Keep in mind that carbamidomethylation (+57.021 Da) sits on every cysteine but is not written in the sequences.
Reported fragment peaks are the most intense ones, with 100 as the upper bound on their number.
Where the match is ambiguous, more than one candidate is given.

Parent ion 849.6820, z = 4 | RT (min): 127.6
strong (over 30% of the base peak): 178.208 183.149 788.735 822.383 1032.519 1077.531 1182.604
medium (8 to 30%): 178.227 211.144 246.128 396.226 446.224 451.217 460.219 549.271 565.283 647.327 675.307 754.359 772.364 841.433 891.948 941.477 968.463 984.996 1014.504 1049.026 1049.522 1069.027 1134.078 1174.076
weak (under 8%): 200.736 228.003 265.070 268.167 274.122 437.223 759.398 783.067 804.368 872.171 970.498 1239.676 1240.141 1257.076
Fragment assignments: 647.327 is y5, 968.463 is y8, 841.433 is y14²⁺, 891.948 is y15²⁺, 941.477 is y16²⁺, 984.996 is y17²⁺, 1049.026 is y18²⁺, 1077.531 is y19²⁺, 1134.078 is y20²⁺, 1182.604 is y21²⁺, 788.735 is y21³⁺, 274.122 is b2, 675.307 is b6, 822.383 is b7, 460.219 is b8²⁺, 1032.519 is b9, 565.283 is b10²⁺, 1069.027 is y19-NH3²⁺, 1174.076 is y21-NH3²⁺, 804.368 is b7-H2O, 451.217 is b8-H2O²⁺, 1014.504 is b9-H2O, 246.128 is a2, 183.149 is internal PL-CO, 211.144 is internal PL, 268.167 is internal PIG, 396.226 is internal PIGQ
Potential peptides:
#1 CLKDGTFPLPIGQSVTVTRDLEGTYLCQAR (0.90)
PTMs: only the fixed ones
Elemental formula: C147H239N41O47S2
Calculated mass: 3394.7013 Da
Bond coverage: 14 of 29
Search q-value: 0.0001
Precursor neutral mass: 3394.699 Da
Order taken from the database: C1-L2, K3-T6, V17-E22, G23-Y25, L26-R30

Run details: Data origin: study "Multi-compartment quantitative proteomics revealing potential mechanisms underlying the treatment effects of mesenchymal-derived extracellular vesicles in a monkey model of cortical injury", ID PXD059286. Sampled organism(s): Macaca mulatta. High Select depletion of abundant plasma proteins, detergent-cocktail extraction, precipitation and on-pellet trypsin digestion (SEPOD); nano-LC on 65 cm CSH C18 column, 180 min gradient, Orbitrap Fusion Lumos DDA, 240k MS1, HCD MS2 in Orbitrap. Sample details: material: depleted plasma; health: cortical injury of primary motor cortex; time: 14 days after injury (before second infusion). Digest: trypsin. How were the spectra acquired? On Orbitrap Fusion Lumos, using HCD.